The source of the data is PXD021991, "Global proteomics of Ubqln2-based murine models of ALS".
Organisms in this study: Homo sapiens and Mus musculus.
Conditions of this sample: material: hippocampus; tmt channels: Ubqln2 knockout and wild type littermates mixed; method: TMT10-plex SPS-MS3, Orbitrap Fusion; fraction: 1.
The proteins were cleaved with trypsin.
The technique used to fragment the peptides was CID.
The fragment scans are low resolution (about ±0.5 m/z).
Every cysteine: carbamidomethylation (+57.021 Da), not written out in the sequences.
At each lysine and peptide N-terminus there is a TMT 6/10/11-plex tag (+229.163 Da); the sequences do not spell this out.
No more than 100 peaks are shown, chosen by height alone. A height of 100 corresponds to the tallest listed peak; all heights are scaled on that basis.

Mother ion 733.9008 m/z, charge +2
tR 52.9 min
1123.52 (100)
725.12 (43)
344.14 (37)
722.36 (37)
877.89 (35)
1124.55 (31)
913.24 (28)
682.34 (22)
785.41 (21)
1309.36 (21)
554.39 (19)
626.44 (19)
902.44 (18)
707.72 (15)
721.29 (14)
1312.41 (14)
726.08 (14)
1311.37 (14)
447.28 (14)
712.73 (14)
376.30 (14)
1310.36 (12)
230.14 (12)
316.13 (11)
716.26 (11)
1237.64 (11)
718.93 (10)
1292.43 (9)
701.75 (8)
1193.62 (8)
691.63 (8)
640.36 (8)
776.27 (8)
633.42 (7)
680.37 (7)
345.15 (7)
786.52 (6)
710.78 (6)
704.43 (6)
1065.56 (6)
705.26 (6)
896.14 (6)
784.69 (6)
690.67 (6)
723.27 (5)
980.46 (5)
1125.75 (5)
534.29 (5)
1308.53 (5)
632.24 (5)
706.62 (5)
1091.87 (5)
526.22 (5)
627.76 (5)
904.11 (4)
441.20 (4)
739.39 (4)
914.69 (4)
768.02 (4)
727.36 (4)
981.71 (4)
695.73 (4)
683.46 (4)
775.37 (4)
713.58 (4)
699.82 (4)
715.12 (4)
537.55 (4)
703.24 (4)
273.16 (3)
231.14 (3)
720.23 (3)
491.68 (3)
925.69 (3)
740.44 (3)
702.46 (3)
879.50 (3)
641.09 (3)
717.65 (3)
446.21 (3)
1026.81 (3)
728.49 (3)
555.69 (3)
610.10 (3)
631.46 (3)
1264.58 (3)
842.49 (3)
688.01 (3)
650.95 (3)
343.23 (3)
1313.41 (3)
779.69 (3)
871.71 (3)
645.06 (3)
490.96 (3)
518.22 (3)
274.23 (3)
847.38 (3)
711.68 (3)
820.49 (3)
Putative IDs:
- NPLQGYYQVR, 99%
Formula: C64[13C]4H104N17[15N]O18
Monoisotopic mass: 1465.7881 Da
Precursor error: -0.7 ppm
Matched intensity: 46%
Measured neutral mass: 1465.787 Da
What each peak is: {"316.13": "a1", "344.14": "b1", "441.20": "b2", "526.22": "a3", "554.39": "b3", "682.34": "b4", "683.46": "b4 M+1", "721.29": "b5-H2O", "722.36": "b5-NH3", "723.27": "b5-NH3 M+1", "725.12": "precursor-H2O²⁺", "739.39": "b5", "785.41": "y6", "786.52": "y6 M+1", "902.44": "b6", "913.24": "y7", "1065.56": "b7", "1123.52": "y9", "1124.55": "y9 M+1", "1193.62": "b8"}